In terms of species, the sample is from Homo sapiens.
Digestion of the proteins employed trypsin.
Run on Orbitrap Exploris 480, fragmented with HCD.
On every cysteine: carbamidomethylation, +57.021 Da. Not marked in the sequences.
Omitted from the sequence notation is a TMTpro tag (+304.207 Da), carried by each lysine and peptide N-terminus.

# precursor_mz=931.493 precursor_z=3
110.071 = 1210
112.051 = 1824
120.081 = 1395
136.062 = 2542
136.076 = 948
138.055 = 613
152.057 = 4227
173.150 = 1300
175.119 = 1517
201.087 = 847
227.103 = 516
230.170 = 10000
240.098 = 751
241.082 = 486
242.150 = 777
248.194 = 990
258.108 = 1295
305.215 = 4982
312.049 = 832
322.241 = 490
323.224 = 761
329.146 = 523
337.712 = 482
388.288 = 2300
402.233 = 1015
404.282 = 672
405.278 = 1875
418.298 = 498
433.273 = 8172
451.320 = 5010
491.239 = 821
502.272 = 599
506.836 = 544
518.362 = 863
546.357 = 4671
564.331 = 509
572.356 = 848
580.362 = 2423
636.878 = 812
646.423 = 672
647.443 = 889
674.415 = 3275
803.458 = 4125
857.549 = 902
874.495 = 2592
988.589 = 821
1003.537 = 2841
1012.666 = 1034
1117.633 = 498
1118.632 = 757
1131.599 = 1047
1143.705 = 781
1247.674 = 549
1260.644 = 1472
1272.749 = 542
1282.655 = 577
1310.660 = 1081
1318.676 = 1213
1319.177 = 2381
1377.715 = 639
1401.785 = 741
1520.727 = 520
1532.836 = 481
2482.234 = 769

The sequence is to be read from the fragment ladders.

Taking the precursor at m/z 931.493 with its charge of 3+, we get a neutral mass of 2791.457 Da.

Starting from water plus a proton (19.018), the y series reads from the C-terminus:
y1 451.320: +432.302 = K(+304.21)
y2 580.362: +129.042 = E
y3 1012.666: +432.304 = K(+304.21)
y4 1143.705: +131.039 = M
y5 1272.749: +129.044 = E
y6 1401.785: +129.036 = E
y7 1532.836: +131.051 = M
Spacing between the final y ion and MH+: 1259.63 = an open gap

Series: b; read from: N-terminus; start: a proton (1.007):
b1 433.273: +432.266 = Q with the terminal +304.21
b2 546.357: +113.084 = L/I
b3 674.415: +128.058 = Q
b4 803.458: +129.043 = E
b5 874.495: +71.037 = A
b6 1003.537: +129.042 = E
b7 1131.599: +128.062 = Q
b8 1260.644: +129.045 = E
b10 1520.727: +260.083 = a gap (could be E + M, in either order)

Peptide: QLQEAEQEMEEMKEK | calculated mass: 2791.455 Da. Note that the steps do not separate L from I.

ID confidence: 0.99
Interpreted peaks: 451.320 is y1 | 580.362 is y2 | 1012.666 is y3 | 506.836 is y3 2+ | 1143.705 is y4 | 572.356 is y4 2+ | 1272.749 is y5 | 636.878 is y5 2+ | 1401.785 is y6 | 1532.836 is y7 | 433.273 is b1 | 546.357 is b2 | 674.415 is b3 | 803.458 is b4 | 874.495 is b5 | 1003.537 is b6 | 1131.599 is b7 | 1260.644 is b8 | 1520.727 is b10 | 405.278 is a1 | 518.362 is a2 | 646.423 is a3 | 201.087 is internal-EA | 240.098 is internal-QE-H2O | 242.150 is internal-LQ | 258.108 is internal-QE | 329.146 is internal-QEA | 305.215 is whole tag